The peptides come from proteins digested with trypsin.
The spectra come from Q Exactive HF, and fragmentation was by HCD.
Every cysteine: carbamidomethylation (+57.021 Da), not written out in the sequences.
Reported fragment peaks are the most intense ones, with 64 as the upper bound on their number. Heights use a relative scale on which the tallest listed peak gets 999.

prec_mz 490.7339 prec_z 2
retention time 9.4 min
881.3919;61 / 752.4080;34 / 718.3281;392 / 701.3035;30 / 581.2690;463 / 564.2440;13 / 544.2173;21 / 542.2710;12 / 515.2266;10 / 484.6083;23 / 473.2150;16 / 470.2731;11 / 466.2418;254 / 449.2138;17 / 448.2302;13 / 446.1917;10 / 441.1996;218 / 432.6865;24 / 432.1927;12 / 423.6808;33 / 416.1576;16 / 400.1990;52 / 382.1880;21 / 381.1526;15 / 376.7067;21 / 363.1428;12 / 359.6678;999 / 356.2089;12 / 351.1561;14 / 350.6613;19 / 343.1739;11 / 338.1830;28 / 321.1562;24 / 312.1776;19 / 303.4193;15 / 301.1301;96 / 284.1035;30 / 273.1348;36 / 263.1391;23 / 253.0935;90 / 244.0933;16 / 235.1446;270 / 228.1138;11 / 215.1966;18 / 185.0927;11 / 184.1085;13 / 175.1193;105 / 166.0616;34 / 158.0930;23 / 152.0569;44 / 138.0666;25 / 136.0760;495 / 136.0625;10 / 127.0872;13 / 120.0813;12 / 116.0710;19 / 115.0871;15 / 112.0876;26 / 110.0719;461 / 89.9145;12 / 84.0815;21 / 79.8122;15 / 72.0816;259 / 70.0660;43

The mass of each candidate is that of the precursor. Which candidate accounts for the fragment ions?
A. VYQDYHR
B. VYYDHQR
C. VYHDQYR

Option C.

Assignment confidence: 99%
Ions assigned:
* 175.1193 = y1 +R
* 338.1830 = y2 +Y
* 466.2418 = y3 +Q
* 581.2690 = y4 +D
* 718.3281 = y5 +H
* 359.6678 = y5++
* 881.3919 = y6 +Y
* 441.1996 = y6++
* 263.1391 = b2 +VY
* 400.1990 = b3 +H
* 515.2266 = b4 +D
* 158.0930 = y1-NH3
* 321.1562 = y2-NH3
* 448.2302 = y3-H2O
* 449.2138 = y3-NH3
* 564.2440 = y4-NH3
* 701.3035 = y5-NH3
* 350.6613 = y5-H2O++
* 351.1561 = y5-NH3++
* 432.1927 = y6-H2O++
* 432.6865 = y6-NH3++
* 382.1880 = b3-H2O
* 235.1446 = a2
* 244.0933 = int(DQ)
* 253.0935 = int(HD)
* 273.1348 = int(YH-CO)
* 301.1301 = int(YH)
* 381.1526 = int(HDQ)
* 416.1576 = int(YHD)
* 544.2173 = int(YHDQ)
* 72.0816 = imm V
* 110.0719 = imm H
* 112.0876 = imm R-NH3
* 136.0760 = imm Y